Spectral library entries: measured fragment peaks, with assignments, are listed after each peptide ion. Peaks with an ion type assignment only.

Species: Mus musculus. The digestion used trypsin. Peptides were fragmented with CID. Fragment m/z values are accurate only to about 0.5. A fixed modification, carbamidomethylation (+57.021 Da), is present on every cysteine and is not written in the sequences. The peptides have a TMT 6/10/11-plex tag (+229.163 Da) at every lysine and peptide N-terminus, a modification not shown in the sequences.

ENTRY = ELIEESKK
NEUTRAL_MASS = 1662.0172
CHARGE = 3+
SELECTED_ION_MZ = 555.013
# m/z (Th)	rel_int	Ion
844.3	12.6	b5 isotope
843.2	23.9	b5
715.2	10.4	b4 isotope
714.3	30.4	b4
652.7	35.7	y7++
644.5	24.4	b7++
596.4	44.9	y6++
586.3	6.6	b3 isotope
585.2	17.7	b3
549.1	37.3	parent-H2O+++
540.1	44.9	y5++
475.4	84.6	y4++
473.3	5.9	b2 isotope
472.2	19.3	b2
410.9	100.0	y3++
376.3	16.7	y1
Confidence in the match: 0.99

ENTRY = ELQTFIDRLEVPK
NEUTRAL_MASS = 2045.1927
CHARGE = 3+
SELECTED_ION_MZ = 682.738
# m/z (Th)	rel_int	Ion
1574.5	3.7	b11 isotope
1573.6	3.2	b11
1076.3	24.1	b7
844.5	25.9	y12++
787.8	33.6	y11++ or b11++
738.0	56.3	b10++
723.9	11.7	y10++
701.2	9.8	y4 or b4
676.8	27.9	parent-H2O+++
673.4	13.4	y9++ or b9++
616.9	27.6	b8++
599.9	4.1	y8++
573.2	7.0	y3 isotope
572.2	18.7	y3
486.0	100.0	y6++
474.2	9.0	y2 isotope
473.2	47.2	y2
472.1	4.4	b2
444.2	2.0	a2
376.2	12.8	y1
359.1	8.6	b1
331.2	2.2	a1
Confidence in the match: 0.99

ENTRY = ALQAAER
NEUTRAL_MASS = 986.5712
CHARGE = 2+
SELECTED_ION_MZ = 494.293
# m/z (Th)	rel_int	Ion
814.2	11.9	b6 isotope
813.2	100.0	b6
785.3	9.6	a6
688.2	3.4	y6 isotope
687.1	23.5	y6
685.3	6.4	b5 isotope
684.2	48.7	b5
614.1	5.9	b4 isotope
613.1	40.4	b4
574.1	10.2	y5
543.3	2.8	b3 isotope
542.2	26.8	b3
485.4	54.7	parent-H2O++
446.1	8.4	y4
415.1	2.4	b2 isotope
414.2	14.7	b2
358.1	6.1	y3-NH3
301.1	16.8	b1
287.0	7.9	y2-NH3
273.2	6.5	a1
175.0	34.8	y1
158.0	6.3	y1-NH3
Confidence in the match: 0.98